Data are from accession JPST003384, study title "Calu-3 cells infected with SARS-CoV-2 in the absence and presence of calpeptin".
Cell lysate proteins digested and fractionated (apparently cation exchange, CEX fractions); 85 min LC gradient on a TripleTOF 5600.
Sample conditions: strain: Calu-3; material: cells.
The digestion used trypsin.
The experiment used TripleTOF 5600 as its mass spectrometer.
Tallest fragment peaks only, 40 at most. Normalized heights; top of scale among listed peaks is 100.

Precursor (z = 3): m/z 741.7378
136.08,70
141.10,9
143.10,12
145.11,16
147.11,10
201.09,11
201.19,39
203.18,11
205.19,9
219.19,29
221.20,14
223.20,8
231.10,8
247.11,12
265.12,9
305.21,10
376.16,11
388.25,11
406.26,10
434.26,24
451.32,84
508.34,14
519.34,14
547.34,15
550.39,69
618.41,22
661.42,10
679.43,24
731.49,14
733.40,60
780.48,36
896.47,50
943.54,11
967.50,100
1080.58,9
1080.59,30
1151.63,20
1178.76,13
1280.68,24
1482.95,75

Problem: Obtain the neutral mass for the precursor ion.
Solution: From (m/z − 1.00728) × 3 we get 2222.192 Da.

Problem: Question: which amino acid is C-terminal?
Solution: Lysine (K).

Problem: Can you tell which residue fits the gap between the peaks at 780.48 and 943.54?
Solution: The residue matching the gap of 163.06 is tyrosine (Y), residue mass 163.06.

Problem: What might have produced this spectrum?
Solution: [iTRAQ8plex]-ELGEYALAEYTEVK[iTRAQ8plex]
Certainty: 0.99

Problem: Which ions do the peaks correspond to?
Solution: y1 (451.32); y2 (550.39); y3 (679.43); y4 (780.48); y5 (943.54); b1 (434.26); b2 (547.34); b4 (733.40); b5 (896.47); b6 (967.50); b7 (1080.58); b8 (1151.63); b9 (1280.68); y3-H2O (661.42); a1 (406.26); a2 (519.34); AE internal (201.09); TE internal (231.10); imm Y (136.08); intact tag (305.21)

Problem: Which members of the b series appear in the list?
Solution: b1, b2, b4, b5, b6, b7, b8 and b9.

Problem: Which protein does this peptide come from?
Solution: Retinaldehyde dehydrogenase 3 (ALDH1A3, P47895), residues 488 to 501.